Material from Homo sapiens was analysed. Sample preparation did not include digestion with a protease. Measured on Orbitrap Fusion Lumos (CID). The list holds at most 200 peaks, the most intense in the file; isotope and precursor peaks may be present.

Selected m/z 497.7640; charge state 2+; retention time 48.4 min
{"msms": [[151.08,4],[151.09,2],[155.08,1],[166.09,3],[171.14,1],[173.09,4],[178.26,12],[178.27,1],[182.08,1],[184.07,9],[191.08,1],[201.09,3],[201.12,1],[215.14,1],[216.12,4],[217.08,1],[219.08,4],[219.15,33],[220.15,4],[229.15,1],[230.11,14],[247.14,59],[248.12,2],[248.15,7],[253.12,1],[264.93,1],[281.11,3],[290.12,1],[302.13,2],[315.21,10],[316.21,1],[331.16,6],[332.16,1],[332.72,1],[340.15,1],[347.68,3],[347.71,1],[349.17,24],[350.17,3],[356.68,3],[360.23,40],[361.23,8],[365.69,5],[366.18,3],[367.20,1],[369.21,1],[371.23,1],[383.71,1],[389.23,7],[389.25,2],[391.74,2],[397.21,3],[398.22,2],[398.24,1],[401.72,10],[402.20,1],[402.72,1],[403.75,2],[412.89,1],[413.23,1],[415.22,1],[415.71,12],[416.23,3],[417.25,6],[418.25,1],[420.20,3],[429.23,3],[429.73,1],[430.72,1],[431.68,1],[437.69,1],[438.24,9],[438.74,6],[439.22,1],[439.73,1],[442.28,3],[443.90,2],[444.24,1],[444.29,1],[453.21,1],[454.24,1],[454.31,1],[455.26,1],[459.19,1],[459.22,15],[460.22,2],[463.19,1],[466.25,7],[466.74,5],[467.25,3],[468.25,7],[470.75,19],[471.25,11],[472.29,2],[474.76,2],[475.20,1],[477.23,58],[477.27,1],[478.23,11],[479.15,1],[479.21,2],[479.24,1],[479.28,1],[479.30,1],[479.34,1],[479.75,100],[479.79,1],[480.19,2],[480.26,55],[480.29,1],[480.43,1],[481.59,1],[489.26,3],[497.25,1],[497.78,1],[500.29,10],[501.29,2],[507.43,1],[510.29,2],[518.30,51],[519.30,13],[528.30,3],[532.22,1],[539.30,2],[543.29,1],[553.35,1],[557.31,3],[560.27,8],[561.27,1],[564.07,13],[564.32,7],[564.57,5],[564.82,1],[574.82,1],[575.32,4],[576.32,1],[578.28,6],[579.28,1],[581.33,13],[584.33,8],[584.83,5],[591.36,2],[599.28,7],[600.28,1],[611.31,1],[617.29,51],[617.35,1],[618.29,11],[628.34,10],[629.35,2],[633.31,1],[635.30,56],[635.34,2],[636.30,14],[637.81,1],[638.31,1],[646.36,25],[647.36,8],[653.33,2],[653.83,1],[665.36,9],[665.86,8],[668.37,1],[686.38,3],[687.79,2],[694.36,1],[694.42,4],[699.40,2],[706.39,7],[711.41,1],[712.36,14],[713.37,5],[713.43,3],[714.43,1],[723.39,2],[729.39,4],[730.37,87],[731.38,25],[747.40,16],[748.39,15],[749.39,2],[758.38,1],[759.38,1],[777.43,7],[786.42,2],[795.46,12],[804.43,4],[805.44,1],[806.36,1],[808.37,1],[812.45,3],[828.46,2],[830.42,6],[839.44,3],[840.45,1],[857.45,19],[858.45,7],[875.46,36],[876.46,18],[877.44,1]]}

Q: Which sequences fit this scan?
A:
#1 VFIGTGATGAT, very strong

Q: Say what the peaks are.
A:
y2-H2O 173.09
a2 219.15
a2 M+1 220.15
y3-H2O 230.11
b2 247.14
y3 248.12
b2 M+1 248.15
y4-H2O 331.16
y4-H2O M+1 332.16
y4 349.17
y4 M+1 350.17
b3 360.23
b3 M+1 361.23
a4 389.25
y5-H2O 402.20
b4 417.25
b4 M+1 418.25
y5 420.20
y6-H2O 459.22
y6-H2O M+1 460.22
y6 477.23
y6 M+1 478.23
b5-H2O 500.29
b5-H2O M+1 501.29
b5 518.30
b5 M+1 519.30
b6-H2O 557.31
y7-H2O 560.27
y7-H2O M+1 561.27
b6 575.32
b6 M+1 576.32
y7 578.28
y7 M+1 579.28
y8-H2O 617.29
y8-H2O M+1 618.29
b7-H2O 628.34
b7-H2O M+1 629.35
y8 635.30
y8 M+1 636.30
b7 646.36
b7 M+1 647.36
b8-H2O 729.39
y9-H2O 730.37
y9-H2O M+1 731.38
b8 747.40
y9 748.39
y9 M+1 749.39
b9-H2O 786.42
b9 804.43
b10-H2O 857.45
b10-H2O M+1 858.45
b10 875.46
b10 M+1 876.46
y10-H2O 877.44
Further peaks fit a co-eluting peptide: MSADRVVAF (2+, m/z 498.25): y1 166.09, b2 219.08, b3 290.12, y5 591.36, y6 706.39, b7 759.38, y7 777.43, b8 830.42